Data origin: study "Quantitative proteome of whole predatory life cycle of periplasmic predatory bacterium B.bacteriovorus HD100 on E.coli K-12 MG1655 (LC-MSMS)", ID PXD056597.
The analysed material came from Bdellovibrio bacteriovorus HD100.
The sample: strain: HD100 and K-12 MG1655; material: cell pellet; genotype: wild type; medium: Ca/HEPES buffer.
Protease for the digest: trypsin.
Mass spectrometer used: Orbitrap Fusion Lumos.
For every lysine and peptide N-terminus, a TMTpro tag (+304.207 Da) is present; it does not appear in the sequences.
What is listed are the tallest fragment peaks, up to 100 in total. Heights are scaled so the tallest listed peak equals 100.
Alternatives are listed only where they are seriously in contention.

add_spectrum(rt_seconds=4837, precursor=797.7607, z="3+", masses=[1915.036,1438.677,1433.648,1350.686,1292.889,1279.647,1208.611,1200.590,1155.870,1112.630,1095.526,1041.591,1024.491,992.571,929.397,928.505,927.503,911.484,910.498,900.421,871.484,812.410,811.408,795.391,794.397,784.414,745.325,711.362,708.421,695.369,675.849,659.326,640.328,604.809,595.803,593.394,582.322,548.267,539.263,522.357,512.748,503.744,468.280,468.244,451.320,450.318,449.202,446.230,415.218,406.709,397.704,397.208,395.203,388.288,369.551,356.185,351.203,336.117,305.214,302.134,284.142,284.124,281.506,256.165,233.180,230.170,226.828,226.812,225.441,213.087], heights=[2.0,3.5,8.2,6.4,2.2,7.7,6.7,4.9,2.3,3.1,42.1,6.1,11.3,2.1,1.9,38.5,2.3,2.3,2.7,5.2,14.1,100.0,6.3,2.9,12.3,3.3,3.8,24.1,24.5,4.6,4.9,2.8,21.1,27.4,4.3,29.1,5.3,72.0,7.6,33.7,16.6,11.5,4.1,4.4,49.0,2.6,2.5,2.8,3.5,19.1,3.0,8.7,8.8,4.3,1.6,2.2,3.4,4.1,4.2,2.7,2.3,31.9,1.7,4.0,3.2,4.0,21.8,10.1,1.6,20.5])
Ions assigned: 451.320 (y1 +K); 522.357 (y2 +A); 593.394 (y3 +A); 708.421 (y4 +D); 871.484 (y5 +Y); 928.505 (y6 +G); 1041.591 (y7 +L); 1112.630 (y8 +A); 468.280 (b1 +Y); 582.322 (b2 +N); 711.362 (b3 +E); 812.410 (b4 +T); 1024.491 (b6 +PD); 1095.526 (b7 +A); 1208.611 (b8 +L); 1279.647 (b9 +A); 1350.686 (b10 +A); 910.498 (y6-H2O); 911.484 (y6-NH3); 794.397 (b4-H2O); 795.391 (b4-NH3); 784.414 (a4); 213.087 (internal-PD); 256.165 (internal-ALA); 284.124 (internal-PDA); 336.117 (internal-GYD); 397.208 (internal-PDAL); 449.202 (internal-LGYD); 468.244 (internal-PDALA); 305.214 (whole tag)
Putative peptide: YNETPDALAALGYDAAK, 99%
Mods: only the fixed ones | Error: -0.5 ppm | Explained intensity: 62% | Bonds covered: 15 of 16 | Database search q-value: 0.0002 | Species: Bdellovibrio bacteriovorus | Measured neutral mass: 2390.260 Da